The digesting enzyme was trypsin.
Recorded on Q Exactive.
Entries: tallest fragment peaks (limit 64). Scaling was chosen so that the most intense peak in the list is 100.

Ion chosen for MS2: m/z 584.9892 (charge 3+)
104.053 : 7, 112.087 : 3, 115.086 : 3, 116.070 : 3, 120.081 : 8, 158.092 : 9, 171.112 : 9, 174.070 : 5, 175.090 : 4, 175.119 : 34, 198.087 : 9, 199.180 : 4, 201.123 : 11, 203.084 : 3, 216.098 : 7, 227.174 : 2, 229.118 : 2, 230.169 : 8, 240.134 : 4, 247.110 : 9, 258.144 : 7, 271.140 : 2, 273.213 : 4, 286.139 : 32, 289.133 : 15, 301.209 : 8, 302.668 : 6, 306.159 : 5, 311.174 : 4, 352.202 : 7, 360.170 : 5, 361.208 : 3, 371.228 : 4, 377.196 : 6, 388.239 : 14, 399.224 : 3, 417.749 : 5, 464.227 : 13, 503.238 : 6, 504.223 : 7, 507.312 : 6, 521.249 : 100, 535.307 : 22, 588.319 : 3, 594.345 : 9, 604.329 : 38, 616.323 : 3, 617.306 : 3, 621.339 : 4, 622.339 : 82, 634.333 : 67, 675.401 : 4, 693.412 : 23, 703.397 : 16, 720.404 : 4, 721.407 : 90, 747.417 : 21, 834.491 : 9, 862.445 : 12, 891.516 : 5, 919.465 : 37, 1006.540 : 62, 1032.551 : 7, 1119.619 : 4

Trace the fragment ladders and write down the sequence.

Precursor m/z = 584.9892, charge = 3+, neutral mass = 1751.946 Da.

From the C-terminus, the y series, with water plus one proton (19.018) as its origin:
y1 175.119: +156.101 = R
y2 306.159: +131.040 = M
y3 377.196: +71.037 = A
y4 464.227: +87.031 = S
y5 521.249: +57.022 = G
y6 634.333: +113.084 = L/I
y7 747.417: +113.084 = L/I
y8 862.445: +115.028 = D
y9 919.465: +57.020 = G
y10 1032.551: +113.086 = L/I
Remainder from the last y ion to MH+: 720.40 = a gap that this step does not resolve

Starting from a proton (1.007), the b series reads from the N-terminus:
b1 301.209: +300.202 = A with the terminal +229.16
b2 388.239: +87.030 = S
b3 535.307: +147.068 = F
b4 622.339: +87.032 = S
b5 721.407: +99.068 = V
b6 834.491: +113.084 = L/I
b7 891.516: +57.025 = G
b8 1006.540: +115.024 = D
b9 1119.619: +113.079 = L/I

The matching sequence is [TMT6plex]-ASFSVLGDILGSAMR, which has a calculated mass of 1751.944 Da. Note that the steps do not separate L from I.

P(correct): 99%
Fragment assignments: 521.249 y5; 721.407 b5; 622.339 b4; 634.333 y6; 1006.540 b8; 604.329 b4-H2O; 919.465 y9; 175.119 y1; 286.139 LGD internal; 693.412 a5; 535.307 b3; 747.417 y7; 703.397 b5-H2O; 289.133 y2-NH3; 388.239 b2; 464.227 y4; 862.445 y8; 201.123 DI-CO internal; 834.491 b6; 158.092 y1-NH3; 594.345 a4; 171.112 LG internal; 198.087 GSA-H2O internal; 120.081 F immonium; 230.169 cleaved tag; 301.209 b1; 104.053 M immonium; 1032.551 y10; 216.098 GSA internal; 258.144 LGS internal; 504.223 y5-NH3; 507.312 a3; 377.196 y3; 503.238 y5-H2O; 360.170 y3-NH3; 306.159 y2; 891.516 b7; 199.180 IL-CO internal; 240.134 LGS-H2O internal; 371.228 ILGS internal; 273.213 a1; 1119.619 b9; 175.090 AM-CO internal; 617.306 y6-NH3; 616.323 y6-H2O; 203.084 AM internal; 112.087 R-NH3 immonium; 399.224 LGDI internal; 229.118 DI internal; 227.174 IL internal